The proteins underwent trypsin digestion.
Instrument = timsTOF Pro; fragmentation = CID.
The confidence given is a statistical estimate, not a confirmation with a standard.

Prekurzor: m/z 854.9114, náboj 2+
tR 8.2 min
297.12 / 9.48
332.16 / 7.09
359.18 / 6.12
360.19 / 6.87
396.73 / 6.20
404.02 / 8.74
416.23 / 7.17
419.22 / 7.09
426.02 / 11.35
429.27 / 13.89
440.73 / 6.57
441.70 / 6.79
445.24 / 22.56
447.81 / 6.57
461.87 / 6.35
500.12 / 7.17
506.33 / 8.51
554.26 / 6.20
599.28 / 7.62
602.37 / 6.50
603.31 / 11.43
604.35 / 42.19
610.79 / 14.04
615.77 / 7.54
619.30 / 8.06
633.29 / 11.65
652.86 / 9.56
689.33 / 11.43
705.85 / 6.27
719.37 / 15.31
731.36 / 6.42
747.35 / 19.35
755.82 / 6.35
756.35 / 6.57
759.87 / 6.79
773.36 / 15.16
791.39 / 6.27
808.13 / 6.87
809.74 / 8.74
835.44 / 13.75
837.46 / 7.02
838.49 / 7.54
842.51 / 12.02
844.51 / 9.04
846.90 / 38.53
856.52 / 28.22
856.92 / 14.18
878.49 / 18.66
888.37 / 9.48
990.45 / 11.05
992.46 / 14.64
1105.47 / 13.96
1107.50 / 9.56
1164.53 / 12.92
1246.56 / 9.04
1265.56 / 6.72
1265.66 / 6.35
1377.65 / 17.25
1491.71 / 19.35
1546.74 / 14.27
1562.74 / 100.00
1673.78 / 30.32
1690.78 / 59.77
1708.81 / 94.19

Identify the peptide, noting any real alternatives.
1. KAFSAVDTDGNGTINAQ: 99%

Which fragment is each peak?
ion	m/z
b16	1562.74
precursor	1708.81
b6	604.35
y4	445.24
b15	1491.71
b14	1377.65
b7	719.37
b16-NH3 2+	773.36
b10	992.46
y11	1105.47
y6	603.31
b14 2+	689.33
y10	990.45
b13-H2O	1246.56
b4-H2O	416.23
y3	332.16

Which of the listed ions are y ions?
y3, y4, y6, y10 and y11.

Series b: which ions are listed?
b6, b7, b10, b14, b15 and b16.

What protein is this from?
Calmodulin-like protein 5 (CALML5, Q9NZT1), residues 15 to 31.

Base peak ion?
m/z 1562.74, ion b16, the first 16 residues (KAFSAVDTDGNGTINA), charge 1+.